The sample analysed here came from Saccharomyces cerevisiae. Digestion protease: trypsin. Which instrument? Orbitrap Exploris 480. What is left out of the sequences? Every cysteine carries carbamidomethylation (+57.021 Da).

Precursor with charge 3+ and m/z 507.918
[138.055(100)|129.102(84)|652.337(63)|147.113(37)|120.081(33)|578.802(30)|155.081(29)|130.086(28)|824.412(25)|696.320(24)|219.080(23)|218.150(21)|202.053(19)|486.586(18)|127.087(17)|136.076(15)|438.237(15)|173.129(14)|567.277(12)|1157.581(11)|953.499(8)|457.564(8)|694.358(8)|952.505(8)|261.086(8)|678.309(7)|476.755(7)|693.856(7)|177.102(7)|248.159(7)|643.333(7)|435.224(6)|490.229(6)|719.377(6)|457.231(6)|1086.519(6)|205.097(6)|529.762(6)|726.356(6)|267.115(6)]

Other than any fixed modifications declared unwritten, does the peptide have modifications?
Yes. Present: oxidation on M2.

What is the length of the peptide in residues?
Residue count: 13.

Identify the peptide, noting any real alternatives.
{"AM(+15.99)FGFKKEEGYAK": 0.99}

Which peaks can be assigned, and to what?
147.113 -> y1 +K; 218.150 -> y2 +A; 438.237 -> y4 +GY; 567.277 -> y5 +E; 696.320 -> y6 +E; 824.412 -> y7 +K; 952.505 -> y8 +K; 476.755 -> y8^2; 578.802 -> y10^2 +GF; 652.337 -> y11^2 +F; 435.224 -> y11^3; 219.080 -> b2 +AM(+15.99); 129.102 -> y1-18; 130.086 -> y1-17; 678.309 -> y6-18; 643.333 -> y11-18^2; 155.081 -> b2-64; 486.586 -> prec-64^3; 177.102 -> internal-FG-28; 205.097 -> internal-FG; 120.081 -> Imm-F; 136.076 -> Imm-Y; 953.499 -> y8 M+1